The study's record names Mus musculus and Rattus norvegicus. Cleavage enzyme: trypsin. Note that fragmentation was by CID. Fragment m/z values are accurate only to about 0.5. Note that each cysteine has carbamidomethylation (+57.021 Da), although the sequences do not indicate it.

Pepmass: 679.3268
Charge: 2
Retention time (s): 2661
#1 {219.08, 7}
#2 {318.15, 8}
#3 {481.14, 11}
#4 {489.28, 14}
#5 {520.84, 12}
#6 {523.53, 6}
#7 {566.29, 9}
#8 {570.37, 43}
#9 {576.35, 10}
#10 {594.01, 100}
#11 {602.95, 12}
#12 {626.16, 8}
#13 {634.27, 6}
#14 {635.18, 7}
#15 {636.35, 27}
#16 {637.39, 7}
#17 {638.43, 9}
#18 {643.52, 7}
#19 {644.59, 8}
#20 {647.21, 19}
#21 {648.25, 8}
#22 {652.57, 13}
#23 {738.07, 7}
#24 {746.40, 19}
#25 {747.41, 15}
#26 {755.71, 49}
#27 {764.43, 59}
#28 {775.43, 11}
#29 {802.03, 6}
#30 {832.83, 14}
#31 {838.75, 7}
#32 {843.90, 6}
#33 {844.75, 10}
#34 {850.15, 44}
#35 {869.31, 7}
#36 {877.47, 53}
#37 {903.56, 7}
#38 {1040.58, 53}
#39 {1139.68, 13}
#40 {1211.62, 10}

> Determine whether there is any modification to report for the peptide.
Yes. The peptide carries the following: oxidation on M7.

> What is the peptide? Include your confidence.
SMVYLQM(+15.99)DNLK - 0.99

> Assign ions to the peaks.
219.08 is b_2+; 318.15 is b_3+; 481.14 is b_4+; 489.28 is y_4+; 520.84 is y_8++; 570.37 is y_9++; 576.35 is b_5-H2O+; 636.35 is y_5+; 637.39 is y_5+ M+1; 746.40 is y_6-H2O+; 764.43 is y_6+; 869.31 is b_7+; 877.47 is y_7+; 1040.58 is y_8+; 1139.68 is y_9+; 1211.62 is b_10+

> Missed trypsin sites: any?
None were missed.

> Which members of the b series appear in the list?
b2, b3, b4, b7 and b10.